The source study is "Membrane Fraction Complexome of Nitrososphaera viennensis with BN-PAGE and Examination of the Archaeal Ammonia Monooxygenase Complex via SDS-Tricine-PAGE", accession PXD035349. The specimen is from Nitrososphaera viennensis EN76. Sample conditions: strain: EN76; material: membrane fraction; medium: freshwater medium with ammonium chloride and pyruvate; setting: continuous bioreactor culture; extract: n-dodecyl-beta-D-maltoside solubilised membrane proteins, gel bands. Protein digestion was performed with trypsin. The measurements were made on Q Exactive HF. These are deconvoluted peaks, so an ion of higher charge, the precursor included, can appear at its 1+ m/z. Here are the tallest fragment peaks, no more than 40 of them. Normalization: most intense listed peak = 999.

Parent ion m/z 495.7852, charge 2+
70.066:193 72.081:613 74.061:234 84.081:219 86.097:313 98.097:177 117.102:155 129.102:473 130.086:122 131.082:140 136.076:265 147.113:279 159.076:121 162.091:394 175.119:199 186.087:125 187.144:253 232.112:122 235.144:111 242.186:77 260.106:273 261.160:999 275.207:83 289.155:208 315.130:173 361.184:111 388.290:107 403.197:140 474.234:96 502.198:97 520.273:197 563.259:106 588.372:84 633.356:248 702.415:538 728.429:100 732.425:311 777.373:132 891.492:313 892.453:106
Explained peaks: {"147.113": "y1", "275.207": "y2", "388.290": "y3", "588.372": "y5", "702.415": "y6", "289.155": "b2", "403.197": "b3", "474.234": "b4", "129.102": "y1-18", "130.086": "y1-17", "98.097": "a1", "261.160": "a2", "186.087": "internal NA", "242.186": "internal LK", "315.130": "internal NAE", "72.081": "immonium V", "84.081": "immonium K-17", "86.097": "immonium L/I", "136.076": "immonium Y"}
Peptide matches:
- [Delta:H(2)C(2)]-VYNAELKK, 0.60
Measured neutral mass: 989.556 Da